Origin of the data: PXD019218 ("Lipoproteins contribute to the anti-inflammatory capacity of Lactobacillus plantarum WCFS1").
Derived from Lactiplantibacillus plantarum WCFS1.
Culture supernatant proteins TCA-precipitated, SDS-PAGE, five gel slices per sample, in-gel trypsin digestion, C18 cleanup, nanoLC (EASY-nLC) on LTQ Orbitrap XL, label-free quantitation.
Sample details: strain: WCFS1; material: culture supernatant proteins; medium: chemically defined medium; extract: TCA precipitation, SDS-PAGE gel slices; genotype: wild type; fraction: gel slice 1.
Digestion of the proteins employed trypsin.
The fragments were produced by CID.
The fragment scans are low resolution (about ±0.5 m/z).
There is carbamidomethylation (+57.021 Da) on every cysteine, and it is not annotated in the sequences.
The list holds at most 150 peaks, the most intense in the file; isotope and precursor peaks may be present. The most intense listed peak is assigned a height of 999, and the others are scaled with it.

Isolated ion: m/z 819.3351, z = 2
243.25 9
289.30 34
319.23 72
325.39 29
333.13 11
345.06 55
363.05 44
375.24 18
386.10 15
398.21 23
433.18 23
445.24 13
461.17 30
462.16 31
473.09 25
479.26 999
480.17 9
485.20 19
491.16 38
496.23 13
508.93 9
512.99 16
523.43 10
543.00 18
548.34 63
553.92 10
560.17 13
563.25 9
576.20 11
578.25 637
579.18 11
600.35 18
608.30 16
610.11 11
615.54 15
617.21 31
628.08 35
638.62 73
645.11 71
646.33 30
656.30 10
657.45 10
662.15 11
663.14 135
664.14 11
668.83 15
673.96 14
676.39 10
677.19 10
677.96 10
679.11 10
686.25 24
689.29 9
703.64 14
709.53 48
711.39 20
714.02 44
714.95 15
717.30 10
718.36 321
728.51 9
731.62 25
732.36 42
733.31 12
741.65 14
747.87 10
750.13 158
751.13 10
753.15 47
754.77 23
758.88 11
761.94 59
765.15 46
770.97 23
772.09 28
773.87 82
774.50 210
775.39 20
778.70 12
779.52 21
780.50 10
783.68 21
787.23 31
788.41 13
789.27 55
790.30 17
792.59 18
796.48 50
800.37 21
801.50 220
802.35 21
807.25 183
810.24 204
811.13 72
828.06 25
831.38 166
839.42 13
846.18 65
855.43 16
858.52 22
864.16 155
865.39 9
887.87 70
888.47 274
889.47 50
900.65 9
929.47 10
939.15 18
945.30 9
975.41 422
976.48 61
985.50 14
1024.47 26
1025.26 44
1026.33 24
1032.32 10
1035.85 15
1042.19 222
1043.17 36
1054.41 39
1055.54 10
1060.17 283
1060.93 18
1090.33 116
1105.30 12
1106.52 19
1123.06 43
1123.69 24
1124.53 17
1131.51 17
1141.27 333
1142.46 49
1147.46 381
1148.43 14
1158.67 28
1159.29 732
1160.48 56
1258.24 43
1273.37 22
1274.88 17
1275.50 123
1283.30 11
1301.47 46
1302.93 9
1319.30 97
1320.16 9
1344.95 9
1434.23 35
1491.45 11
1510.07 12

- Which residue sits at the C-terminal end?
  The residue is lysine (K).

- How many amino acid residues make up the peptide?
  16 residues.

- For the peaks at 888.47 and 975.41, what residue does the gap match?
  The gap is 86.94, which matches serine (S), residue mass 87.03.

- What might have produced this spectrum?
  #1 DSCQGDSGGPVVCS[+27.9949]GK 90%

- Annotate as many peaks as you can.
  y3 = 319.23 | b3-H2O = 345.06 | b3 = 363.05 | y4-H2O = 461.17 | y4-NH3 = 462.16 | b4-H2O = 473.09 | y4 = 479.26 | y4 13C = 480.17 | b4 = 491.16 | y5 = 578.25 | y5 13C = 579.18 | b6-H2O = 645.11 | b6 = 663.14 | b6 13C = 664.14 | y14++ = 718.36 | b7-H2O = 732.36 | b7-H2O 13C = 733.31 | b7 = 750.13 | b7 13C = 751.13 | y15++ = 761.94 | y7 = 774.50 | y7 13C = 775.39 | b8-H2O = 789.27 | b8-H2O 13C = 790.30 | b8 = 807.25 | precursor-H2O++ = 810.24 | y8 = 831.38 | b9-H2O = 846.18 | b9 = 864.16 | y9 = 888.47 | y9 13C = 889.47 | y10 = 975.41 | y10 13C = 976.48 | b11-H2O = 1042.19 | b11-H2O 13C = 1043.17 | b11 = 1060.17 | y11 = 1090.33 | b12-H2O = 1141.27 | y12 = 1147.46 | y12 13C = 1148.43 | b12 = 1159.29 | b12 13C = 1160.48 | y13 = 1275.50 | b13-H2O = 1301.47 | b13 = 1319.30 | b13 13C = 1320.16

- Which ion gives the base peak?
  At m/z 479.26 the ion is y4, which denotes the last 4 residues (CSGK), charge 1+.